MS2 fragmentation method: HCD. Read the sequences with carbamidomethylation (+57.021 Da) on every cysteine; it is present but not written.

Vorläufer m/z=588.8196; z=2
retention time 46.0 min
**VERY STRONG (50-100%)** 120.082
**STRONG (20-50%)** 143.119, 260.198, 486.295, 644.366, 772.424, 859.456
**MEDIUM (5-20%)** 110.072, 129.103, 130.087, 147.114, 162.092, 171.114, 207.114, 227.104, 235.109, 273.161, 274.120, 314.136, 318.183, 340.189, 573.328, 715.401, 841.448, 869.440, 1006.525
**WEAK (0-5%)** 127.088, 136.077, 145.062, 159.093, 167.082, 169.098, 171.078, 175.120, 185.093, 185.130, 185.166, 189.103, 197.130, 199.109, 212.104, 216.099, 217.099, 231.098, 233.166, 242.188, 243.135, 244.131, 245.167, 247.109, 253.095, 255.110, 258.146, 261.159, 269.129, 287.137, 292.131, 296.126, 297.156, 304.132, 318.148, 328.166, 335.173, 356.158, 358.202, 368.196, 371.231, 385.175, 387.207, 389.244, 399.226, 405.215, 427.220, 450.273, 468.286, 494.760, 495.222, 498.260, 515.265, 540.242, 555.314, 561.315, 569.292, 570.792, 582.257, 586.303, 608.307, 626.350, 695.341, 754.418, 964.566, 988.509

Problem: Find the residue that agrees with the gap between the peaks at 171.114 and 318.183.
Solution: The two peaks differ by 147.069; this matches phenylalanine (F), residue mass 147.068.

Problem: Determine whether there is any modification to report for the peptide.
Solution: No, there is none to report.

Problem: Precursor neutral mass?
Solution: 1175.625 Da, which is the difference m/z − 1.00728 multiplied by 2.

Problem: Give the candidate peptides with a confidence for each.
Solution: GLFSGAASPELK, confident, 99%

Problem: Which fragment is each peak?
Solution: y1 at 147.114, y2 at 260.198, y3 at 389.244, y4 at 486.295, y5 at 573.328, y6 at 644.366, y7 at 715.401, y7++ at 358.202, y8 at 772.424, y9 at 859.456, y10 at 1006.525, b2 at 171.114, b3 at 318.183, b4 at 405.215, y1-H2O at 129.103, y1-NH3 at 130.087, y2-H2O at 242.188, y3-H2O at 371.231, y4-H2O at 468.286, y5-H2O at 555.314, y6-H2O at 626.350, y8-H2O at 754.418, y9-H2O at 841.448, y10-H2O at 988.509, y10-H2O++ at 494.760, b4-H2O at 387.207, b6-H2O at 515.265, b7-H2O at 586.303, a2 at 143.119, int SG at 145.062, int SP-H2O at 167.082, int SP at 185.093, int PE-CO at 199.109, int FS-CO at 207.114, int SGA at 216.099, int FS-H2O at 217.099, int PE at 227.104, int LF-CO at 233.166, int FS at 235.109, int EL at 243.135, int LF at 261.159, int FSG-H2O at 274.120, int SGAA at 287.137, int FSG at 292.131, int SPE-H2O at 296.126, int SPE at 314.136, int PEL at 340.189, int ASPE at 385.175, int SPEL at 427.220, immonium F at 120.082

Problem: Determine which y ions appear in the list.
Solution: y1, y2, y3, y4, y5, y6, y7, y8, y9 and y10.